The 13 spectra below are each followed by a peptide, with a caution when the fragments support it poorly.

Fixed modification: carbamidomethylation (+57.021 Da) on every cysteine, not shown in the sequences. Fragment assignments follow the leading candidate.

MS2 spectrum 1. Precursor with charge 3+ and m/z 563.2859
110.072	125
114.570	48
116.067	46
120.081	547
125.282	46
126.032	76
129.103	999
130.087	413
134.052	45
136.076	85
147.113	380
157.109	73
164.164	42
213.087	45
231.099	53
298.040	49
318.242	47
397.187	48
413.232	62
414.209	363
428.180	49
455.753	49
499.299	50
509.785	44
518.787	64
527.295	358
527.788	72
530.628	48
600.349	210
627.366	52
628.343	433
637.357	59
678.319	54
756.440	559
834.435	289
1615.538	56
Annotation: imm. F at 120.081; y1-H2O at 129.103; y1-NH3 at 130.087; y1 at 147.113; TE-H2O internal at 213.087; TE internal at 231.099; b3-NH3 at 397.187; b7-H3PO4++ at 413.232; b3 at 414.209; a4 at 499.299; b4 at 527.295; b9-H3PO4++ at 527.788; p-H3PO4+++ at 530.628; a5 at 600.349; b5 at 628.343; y5 at 637.357; b6 at 756.440; y7-H3PO4 at 834.435
Interpretation: RQELTKS[Phospho]QTEFIK (95%)
Intensity explained: 83% | Source protein: PH domain-containing protein (A0A913XEJ0) | Measured neutral mass: 1686.836 Da

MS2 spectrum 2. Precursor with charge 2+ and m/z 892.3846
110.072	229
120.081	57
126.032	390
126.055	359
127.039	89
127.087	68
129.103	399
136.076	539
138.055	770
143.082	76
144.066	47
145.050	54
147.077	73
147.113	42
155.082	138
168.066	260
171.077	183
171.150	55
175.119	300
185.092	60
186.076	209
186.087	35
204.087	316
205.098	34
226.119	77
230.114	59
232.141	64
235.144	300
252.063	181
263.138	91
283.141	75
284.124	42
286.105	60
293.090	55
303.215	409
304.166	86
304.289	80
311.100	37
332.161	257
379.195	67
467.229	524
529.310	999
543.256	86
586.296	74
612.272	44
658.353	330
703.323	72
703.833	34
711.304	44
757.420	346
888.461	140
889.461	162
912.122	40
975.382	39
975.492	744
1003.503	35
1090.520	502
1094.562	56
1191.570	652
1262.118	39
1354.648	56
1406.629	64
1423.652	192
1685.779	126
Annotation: imm. Y at 136.076; y1 at 175.119; a2 at 235.144; b2 at 263.138; y2 at 303.215; b3-H3PO4 at 332.161; y4 at 529.310; y5 at 658.353; b6-H3PO4 at 711.304; y6 at 757.420; y7 at 888.461; y8 at 975.492; y9 at 1090.520; y10 at 1191.570; y12-H3PO4 at 1423.652
Interpretation: YVS[Phospho]YTDSMVEPEKR (99%)
Intensity explained: 48% | Measured neutral mass: 1782.755 Da

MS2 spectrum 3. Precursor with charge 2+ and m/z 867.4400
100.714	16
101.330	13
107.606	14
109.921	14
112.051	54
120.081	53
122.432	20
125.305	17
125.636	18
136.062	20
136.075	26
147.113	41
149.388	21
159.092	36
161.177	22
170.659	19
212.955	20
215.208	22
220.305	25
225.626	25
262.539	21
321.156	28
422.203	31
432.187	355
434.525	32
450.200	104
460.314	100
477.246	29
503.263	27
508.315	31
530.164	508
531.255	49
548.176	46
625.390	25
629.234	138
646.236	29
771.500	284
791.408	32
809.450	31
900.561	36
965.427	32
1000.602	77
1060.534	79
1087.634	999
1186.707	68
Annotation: y1 at 147.113; b5-H3PO4 at 450.200; y4 at 460.314; b5-H2O at 530.164; b5 at 548.176; PTITLV internal at 625.390; b6-H2O at 629.234; y7 at 771.500; y9 at 1000.602; y10 at 1087.634; y11 at 1186.707
Interpretation: [Gln->pyro-Glu]-QAS[Phospho]PTVSTQPTITLVK (90%)
Intensity explained: 65% | Source protein: CRC domain-containing protein (A0A913WTJ2) | Measured neutral mass: 1732.865 Da

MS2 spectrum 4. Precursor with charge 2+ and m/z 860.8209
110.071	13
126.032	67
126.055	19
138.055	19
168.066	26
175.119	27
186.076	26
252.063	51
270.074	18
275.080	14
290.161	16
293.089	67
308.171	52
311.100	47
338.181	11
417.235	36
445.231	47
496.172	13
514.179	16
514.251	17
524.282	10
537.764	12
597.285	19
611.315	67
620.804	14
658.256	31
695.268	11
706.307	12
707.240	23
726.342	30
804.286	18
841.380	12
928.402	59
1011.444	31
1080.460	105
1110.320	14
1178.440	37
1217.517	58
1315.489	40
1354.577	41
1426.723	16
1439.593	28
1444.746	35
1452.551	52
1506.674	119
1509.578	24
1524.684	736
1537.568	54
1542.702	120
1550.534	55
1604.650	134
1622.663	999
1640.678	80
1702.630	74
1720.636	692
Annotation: imm. H at 110.071; y1 at 175.119; b3-H2O at 290.161; b3 at 308.171; y2 at 338.181; a4 at 417.235; b4 at 445.231; b5-H3PO4 at 514.251; y4 at 524.282; y5 at 611.315; y11-H3PO4++ at 658.256; b6-H3PO4 at 695.268; y11++ at 707.240; y6 at 726.342; y13++ at 804.286; y8 at 928.402; y9-H3PO4 at 1011.444; b9 at 1110.320; y10-H3PO4 at 1178.440; y11-H3PO4 at 1315.489; y12-H3PO4 at 1452.551; y13-H3PO4 at 1509.578; y12 at 1550.534; p at 1720.636
Interpretation: IGHHS[Phospho]T[Phospho]SDDSSVYR (98%)
Intensity explained: 32% | Source protein: 2-oxoisovalerate dehydrogenase subunit alpha (A0A913XB69) | Measured neutral mass: 1719.627 Da

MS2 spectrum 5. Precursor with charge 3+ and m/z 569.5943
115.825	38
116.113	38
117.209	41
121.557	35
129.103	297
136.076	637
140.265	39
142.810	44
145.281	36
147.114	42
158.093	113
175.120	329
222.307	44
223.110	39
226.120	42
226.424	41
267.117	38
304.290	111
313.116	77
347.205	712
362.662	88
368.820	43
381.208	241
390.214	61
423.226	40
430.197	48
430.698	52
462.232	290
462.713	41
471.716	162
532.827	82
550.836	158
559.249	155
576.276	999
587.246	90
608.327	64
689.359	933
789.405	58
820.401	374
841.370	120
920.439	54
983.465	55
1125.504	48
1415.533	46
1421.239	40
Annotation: imm. Y at 136.076; y1-NH3 at 158.093; y1 at 175.120; y4-NH3++ at 223.110; y3 at 347.205; b6++ at 362.662; y4 at 462.232; y5-NH3 at 559.249; y5 at 576.276; y6 at 689.359; b7-H3PO4 at 789.405; y7 at 820.401; b8-H3PO4 at 920.439; y8 at 983.465
Interpretation: KRS[Phospho]QGSYMINDTAR (70%) / KRSQGS[Phospho]YMINDTAR (30%)
The site of the modification is ambiguous.
Source protein: G-protein coupled receptors family 1 profile domain-containing protein (A0A913XSH4) | Measured neutral mass: 1705.761 Da

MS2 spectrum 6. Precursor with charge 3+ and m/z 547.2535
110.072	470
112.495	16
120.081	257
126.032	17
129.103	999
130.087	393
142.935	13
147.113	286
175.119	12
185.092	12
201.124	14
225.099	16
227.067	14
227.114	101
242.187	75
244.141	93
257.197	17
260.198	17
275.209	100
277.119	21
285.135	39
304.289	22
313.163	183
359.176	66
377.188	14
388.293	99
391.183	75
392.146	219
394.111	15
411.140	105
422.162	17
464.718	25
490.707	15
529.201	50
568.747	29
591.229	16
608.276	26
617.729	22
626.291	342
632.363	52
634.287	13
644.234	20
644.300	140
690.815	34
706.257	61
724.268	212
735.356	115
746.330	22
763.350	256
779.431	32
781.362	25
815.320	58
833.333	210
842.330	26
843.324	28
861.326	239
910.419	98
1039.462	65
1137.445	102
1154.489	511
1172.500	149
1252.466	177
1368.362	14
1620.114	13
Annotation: imm. H at 110.072; imm. F at 120.081; y1-H2O at 129.103; y1-NH3 at 130.087; y1 at 147.113; b2-NH3 at 227.114; LK internal at 242.187; b2 at 244.141; y2-H2O at 257.197; y2 at 275.209; FE internal at 277.119; HF internal at 285.135; b3-H3PO4 at 313.163; y3 at 388.293; FED internal at 392.146; b3-NH3 at 394.111; b3 at 411.140; b7-H2O++ at 422.162; b5-H2O at 591.229; b10-H2O++ at 617.729; b6-H3PO4 at 626.291; y5 at 632.363; b11-H3PO4++ at 634.287; b6-H2O at 706.257; b6 at 724.268; b7-H3PO4 at 763.350; y6 at 779.431; a7 at 833.333; b7-H2O at 843.324; b7 at 861.326; b8-H3PO4 at 910.419; b9-H3PO4 at 1039.462; b9 at 1137.445; b10-H3PO4 at 1154.489; b10 at 1252.466
Interpretation: SRS[Phospho]PTDHFEDLKK (99%)
Intensity explained: 85% | Source protein: VWFA domain-containing protein (A0A913Y5C3) | Measured neutral mass: 1638.739 Da

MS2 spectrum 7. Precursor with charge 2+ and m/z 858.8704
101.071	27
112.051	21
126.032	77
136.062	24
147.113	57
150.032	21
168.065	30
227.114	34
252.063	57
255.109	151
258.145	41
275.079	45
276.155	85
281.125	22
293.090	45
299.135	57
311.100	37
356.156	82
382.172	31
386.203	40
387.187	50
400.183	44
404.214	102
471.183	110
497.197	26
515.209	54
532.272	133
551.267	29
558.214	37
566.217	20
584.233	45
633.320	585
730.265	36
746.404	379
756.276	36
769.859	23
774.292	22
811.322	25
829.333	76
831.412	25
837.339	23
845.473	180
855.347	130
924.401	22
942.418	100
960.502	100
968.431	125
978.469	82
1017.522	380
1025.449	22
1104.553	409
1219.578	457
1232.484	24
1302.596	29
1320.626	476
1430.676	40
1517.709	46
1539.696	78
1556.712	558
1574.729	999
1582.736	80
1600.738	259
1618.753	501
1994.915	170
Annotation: imm. Q at 101.071; y1 at 147.113; y2-H2O at 258.145; y2 at 276.155; b3-H3PO4 at 299.135; y3-H2O at 386.203; y3-NH3 at 387.187; b4-H3PO4 at 400.183; y3 at 404.214; b5-H3PO4 at 515.209; y4 at 532.272; y5 at 633.320; y6 at 746.404; b8-H3PO4 at 774.292; y7 at 845.473; y8 at 960.502; y9 at 1017.522; y10 at 1104.553; y11 at 1219.578; y12 at 1320.626; y13-H2O at 1430.676; y14-H3PO4 at 1517.709
Interpretation: TS[Phospho]QTDSGDVITQQEK (80%) / T[Phospho]SQTDSGDVITQQEK (15%)
The site of the modification is ambiguous.
Source protein: SCP domain-containing protein (A0A913XJ03) | Measured neutral mass: 1715.726 Da

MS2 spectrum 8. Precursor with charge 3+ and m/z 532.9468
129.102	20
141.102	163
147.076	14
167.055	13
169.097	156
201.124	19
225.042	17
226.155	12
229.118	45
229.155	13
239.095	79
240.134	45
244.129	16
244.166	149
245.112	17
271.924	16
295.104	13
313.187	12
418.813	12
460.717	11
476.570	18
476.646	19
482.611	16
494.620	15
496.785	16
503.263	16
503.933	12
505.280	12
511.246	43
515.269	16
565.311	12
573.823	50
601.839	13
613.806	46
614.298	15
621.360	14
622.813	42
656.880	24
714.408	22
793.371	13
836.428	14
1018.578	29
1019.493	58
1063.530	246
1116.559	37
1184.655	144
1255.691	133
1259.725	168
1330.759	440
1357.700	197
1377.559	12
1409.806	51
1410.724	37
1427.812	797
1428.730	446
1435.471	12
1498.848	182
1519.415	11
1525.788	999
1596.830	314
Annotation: y1-H2O at 129.102; a2 at 141.102; b2 at 169.097; y2-H2O at 226.155; b3 at 240.134; y2 at 244.166; y3-H3PO4 at 313.187; y10-H3PO4++ at 573.823; y10-H2O++ at 613.806; y10-NH3++ at 614.298; y10++ at 622.813; y13-H3PO4++ at 714.408; y9-H3PO4 at 1018.578; y9 at 1116.559; b12-H3PO4 at 1255.691; y11-H3PO4 at 1259.725; y12-H3PO4 at 1330.759; y11 at 1357.700; y12-H2O at 1410.724; y13-H3PO4 at 1427.812; y12 at 1428.730; y13 at 1525.788; p at 1596.830
Interpretation: APALQTHTRPLS[Phospho]PK (90%)
Intensity explained: 77% | Measured neutral mass: 1595.819 Da

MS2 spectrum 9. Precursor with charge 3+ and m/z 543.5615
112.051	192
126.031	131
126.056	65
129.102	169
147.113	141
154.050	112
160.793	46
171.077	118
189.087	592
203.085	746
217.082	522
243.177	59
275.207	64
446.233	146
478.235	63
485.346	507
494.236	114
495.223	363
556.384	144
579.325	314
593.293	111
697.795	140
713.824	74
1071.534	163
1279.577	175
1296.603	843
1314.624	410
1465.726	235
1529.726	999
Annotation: y1-H2O at 129.102; y1 at 147.113; a2 at 189.087; b2 at 217.082; y4++ at 243.177; y2 at 275.207; y4 at 485.346; y5 at 556.384; y11-H3PO4++ at 593.293; y12-H2O++ at 697.795; y10-H3PO4 at 1071.534; y12-H3PO4 at 1314.624
Interpretation: SEENDS[Phospho]SDEAPLKK (50%) / SEENDSS[Phospho]DEAPLKK (45%)
The site of the modification is ambiguous.
Source protein: Uncharacterized protein (A0A913XWT4) | Measured neutral mass: 1627.663 Da

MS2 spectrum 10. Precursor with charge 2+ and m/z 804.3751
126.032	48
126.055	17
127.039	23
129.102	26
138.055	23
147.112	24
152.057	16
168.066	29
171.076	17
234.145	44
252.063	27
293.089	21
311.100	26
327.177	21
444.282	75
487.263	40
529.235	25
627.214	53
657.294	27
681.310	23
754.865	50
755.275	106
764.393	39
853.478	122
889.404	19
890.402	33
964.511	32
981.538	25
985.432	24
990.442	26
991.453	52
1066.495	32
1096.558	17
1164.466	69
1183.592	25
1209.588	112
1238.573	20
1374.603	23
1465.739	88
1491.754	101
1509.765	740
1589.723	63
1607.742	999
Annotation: y1-H2O at 129.102; y1 at 147.112; y2 at 234.145; b3-H3PO4 at 327.177; y4 at 444.282; b5-H3PO4 at 529.235; b5 at 627.214; b6-H3PO4 at 657.294; b6 at 755.275; y8 at 853.478; y9-NH3 at 964.511; y9 at 981.538; b10-H3PO4 at 1066.495; y10 at 1096.558; b10 at 1164.466; y11 at 1183.592; b12 at 1374.603; p at 1607.742
Interpretation: RTS[Phospho]SDQPPTNPISK (65%) / RT[Phospho]SSDQPPTNPISK (30%)
The site of the modification is ambiguous.
Source protein: BAH domain-containing protein (A0A913XAN5) | Measured neutral mass: 1606.736 Da

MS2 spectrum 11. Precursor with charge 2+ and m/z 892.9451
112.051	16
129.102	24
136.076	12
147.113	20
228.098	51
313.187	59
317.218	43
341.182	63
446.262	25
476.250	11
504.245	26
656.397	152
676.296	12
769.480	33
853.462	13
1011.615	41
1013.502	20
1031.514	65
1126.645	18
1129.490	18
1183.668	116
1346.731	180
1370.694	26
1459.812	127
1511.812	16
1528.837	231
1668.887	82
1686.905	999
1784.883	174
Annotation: y1-H2O at 129.102; imm. Y at 136.076; y1 at 147.113; b3-H3PO4 at 228.098; y3 at 317.218; b4-H3PO4 at 341.182; y4 at 446.262; b5-H3PO4 at 504.245; y6 at 656.397; b7-H3PO4 at 676.296; y7 at 769.480; y9 at 1011.615; b10-H3PO4 at 1031.514; y10 at 1126.645; b10 at 1129.490; y11 at 1183.668; y12 at 1346.731; b13-H3PO4 at 1370.694; y13 at 1459.812; y14-H3PO4 at 1528.837; p at 1784.883
Interpretation: SAS[Phospho]IYGDNKLPLEGLK (75%) / S[Phospho]ASIYGDNKLPLEGLK (20%)
The site of the modification is ambiguous.
Measured neutral mass: 1783.876 Da

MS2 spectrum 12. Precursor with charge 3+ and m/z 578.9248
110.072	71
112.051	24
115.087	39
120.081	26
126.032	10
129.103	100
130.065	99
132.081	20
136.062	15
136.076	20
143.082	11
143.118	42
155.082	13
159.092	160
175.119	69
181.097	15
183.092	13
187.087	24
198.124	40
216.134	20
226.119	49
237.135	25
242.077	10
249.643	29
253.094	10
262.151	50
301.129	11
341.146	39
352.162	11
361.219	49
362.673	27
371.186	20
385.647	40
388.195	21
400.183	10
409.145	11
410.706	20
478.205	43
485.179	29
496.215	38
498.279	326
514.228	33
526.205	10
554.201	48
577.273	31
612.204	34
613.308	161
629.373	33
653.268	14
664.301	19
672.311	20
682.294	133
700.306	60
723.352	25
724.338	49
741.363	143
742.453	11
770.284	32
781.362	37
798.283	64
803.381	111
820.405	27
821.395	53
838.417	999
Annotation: imm. H at 110.072; b3-H3PO4++ at 143.082; imm. W at 159.092; y1 at 175.119; b2-H2O at 198.124; b2 at 216.134; PQ internal at 226.119; HV internal at 237.135; y4++ at 249.643; DH internal at 253.094; y2 at 262.151; GGW internal at 301.129; PQD internal at 341.146; DHV internal at 352.162; y3 at 361.219; y6-NH3++ at 362.673; y6++ at 371.186; b4-H3PO4 at 400.183; y7-H2O++ at 410.706; PQDH internal at 478.205; y4 at 498.279; b6-H3PO4 at 514.228; PQDHV internal at 577.273; b6 at 612.204; y5 at 613.308; b7-H3PO4 at 700.306; y6-H2O at 723.352; y6-NH3 at 724.338; y6 at 741.363; a7 at 770.284; b7 at 798.283; y7-H2O at 820.405; y7-NH3 at 821.395; y7 at 838.417
Interpretation: KSS[Phospho]DGGWVPQDHVSR (70%) / KS[Phospho]SDGGWVPQDHVSR (30%)
The site of the modification is ambiguous.
Measured neutral mass: 1733.753 Da

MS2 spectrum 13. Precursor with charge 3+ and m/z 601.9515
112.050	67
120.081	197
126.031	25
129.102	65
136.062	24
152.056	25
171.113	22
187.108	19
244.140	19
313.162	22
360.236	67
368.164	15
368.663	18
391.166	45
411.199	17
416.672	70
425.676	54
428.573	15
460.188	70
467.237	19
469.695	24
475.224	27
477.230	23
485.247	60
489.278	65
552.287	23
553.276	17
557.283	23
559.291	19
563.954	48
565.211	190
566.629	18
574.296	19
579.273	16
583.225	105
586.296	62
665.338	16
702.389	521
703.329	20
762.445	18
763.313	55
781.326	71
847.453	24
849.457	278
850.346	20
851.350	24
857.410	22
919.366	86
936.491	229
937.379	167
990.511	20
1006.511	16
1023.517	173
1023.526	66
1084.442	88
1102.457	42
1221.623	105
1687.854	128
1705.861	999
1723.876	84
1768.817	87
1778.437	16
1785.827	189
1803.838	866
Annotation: imm. F at 120.081; y1-H2O at 129.102; b2 at 244.140; b3-H3PO4 at 313.162; y3 at 360.236; b7++ at 391.166; b8-H2O++ at 425.676; b5-H3PO4 at 485.247; y4 at 489.278; b5-H2O at 565.211; b5 at 583.225; y5-NH3 at 586.296; y6 at 702.389; b7-H2O at 763.313; b7 at 781.326; y7 at 849.457; b8-H2O at 850.346; b9-H3PO4 at 857.410; y8 at 936.491; b9-H2O at 937.379; y9 at 1023.526; b10-H2O at 1084.442; b10 at 1102.457; y11 at 1221.623; p at 1803.838
Interpretation: RSS[Phospho]ATPTSSFVNEGRK (85%) / RSSAT[Phospho]PTSSFVNEGRK (5%) / RS[Phospho]SATPTSSFVNEGRK (5%)
The site of the modification is ambiguous.
Intensity explained: 58% | Source protein: Uncharacterized protein (A0A913X194) | Measured neutral mass: 1802.833 Da

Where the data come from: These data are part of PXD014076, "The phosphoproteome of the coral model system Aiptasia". Organism: Exaiptasia diaphana. The protein sample was treated with trypsin for digestion. Fragment m/z values are singly charged equivalents where a charge could be assigned, and as recorded otherwise.